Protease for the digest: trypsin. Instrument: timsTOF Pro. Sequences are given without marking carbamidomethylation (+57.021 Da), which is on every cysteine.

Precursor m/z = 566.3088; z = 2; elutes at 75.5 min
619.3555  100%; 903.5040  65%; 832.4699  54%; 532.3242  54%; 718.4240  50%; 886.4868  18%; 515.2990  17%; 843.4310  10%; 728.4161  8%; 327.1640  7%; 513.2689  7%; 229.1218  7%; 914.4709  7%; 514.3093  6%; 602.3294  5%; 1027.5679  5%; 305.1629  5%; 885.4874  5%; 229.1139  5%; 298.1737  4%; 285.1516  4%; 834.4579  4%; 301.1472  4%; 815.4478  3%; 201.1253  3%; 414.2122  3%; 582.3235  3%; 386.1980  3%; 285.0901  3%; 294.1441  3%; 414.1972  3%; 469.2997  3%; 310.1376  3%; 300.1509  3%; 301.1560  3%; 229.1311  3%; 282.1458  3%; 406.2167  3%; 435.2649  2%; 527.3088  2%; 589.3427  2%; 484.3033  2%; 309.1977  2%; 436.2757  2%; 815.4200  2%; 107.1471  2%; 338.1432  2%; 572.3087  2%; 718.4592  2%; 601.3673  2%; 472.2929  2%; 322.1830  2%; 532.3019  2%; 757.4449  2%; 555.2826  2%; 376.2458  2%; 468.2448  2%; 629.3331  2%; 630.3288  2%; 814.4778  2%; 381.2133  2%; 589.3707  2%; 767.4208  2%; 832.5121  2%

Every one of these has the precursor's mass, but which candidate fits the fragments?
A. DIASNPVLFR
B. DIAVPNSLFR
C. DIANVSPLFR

The answer is C.

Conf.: 0.99
Matched peaks:
a2 201.1253
b2 229.1218
b3-H2O 282.1458
internal SPL 298.1737
b3 300.1509
y2-NH3 305.1629
y2 322.1830
b4 414.1972
y3 435.2649
b5 513.2689
y4-H2O 514.3093
y4-NH3 515.2990
y4 532.3242
y5-NH3 602.3294
y5 619.3555
y6 718.4240
y7-NH3 815.4478
y7 832.4699
y8-H2O 885.4874
y8-NH3 886.4868
y8 903.5040